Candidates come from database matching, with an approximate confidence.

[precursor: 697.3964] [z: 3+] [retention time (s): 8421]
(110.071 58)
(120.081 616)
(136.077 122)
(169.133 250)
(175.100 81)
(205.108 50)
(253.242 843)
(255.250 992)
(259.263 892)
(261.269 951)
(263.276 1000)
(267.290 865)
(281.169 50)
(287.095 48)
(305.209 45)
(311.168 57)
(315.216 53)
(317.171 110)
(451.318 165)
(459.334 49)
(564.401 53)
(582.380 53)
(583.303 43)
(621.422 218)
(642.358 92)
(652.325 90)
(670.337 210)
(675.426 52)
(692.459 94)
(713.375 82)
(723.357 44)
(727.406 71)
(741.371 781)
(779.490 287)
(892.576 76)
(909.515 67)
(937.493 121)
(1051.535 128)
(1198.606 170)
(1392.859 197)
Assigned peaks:
451.318 → y1
564.401 → y2
621.422 → y3
692.459 → y4
779.490 → y5
892.576 → y6
583.303 → b2
670.337 → b3
741.371 → b4
937.493 → b6
1051.535 → b7
1198.606 → b8
652.325 → b3-H2O
723.357 → b4-H2O
713.375 → a4
311.168 → internal PVN
120.081 → immonium F
136.077 → immonium Y
Peptide candidates:
1. (+304.21)-DYSAPVNFISAGLK(+304.21) [0.99]
Molecular formula: C84[13C]14H154N18[15N]4O27
Calculated monoisotopic mass: 2089.1705 Da
Precursor mass error: -1.5 ppm
Intensity explained: 33%
Bond coverage: 11 of 13
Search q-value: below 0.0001
Protein match: Tuftelin-interacting protein 11 (Tfip11, G3HTC0)
Residues: 73-86
Observed mass: 2089.167 Da

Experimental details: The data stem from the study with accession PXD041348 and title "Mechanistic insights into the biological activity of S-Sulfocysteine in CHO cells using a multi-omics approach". Organism(s): Cricetulus griseus. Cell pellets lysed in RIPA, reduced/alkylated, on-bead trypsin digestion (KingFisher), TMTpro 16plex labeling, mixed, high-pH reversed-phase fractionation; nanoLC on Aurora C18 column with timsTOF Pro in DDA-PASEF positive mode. Experimental condition: run type: fraction series; strain: CHO-K1 GS; material: cells; extract: tryptic peptides, high pH reversed-phase fraction; fraction: fraction 4. Digestion enzyme: trypsin. Instrument used: timsTOF Pro.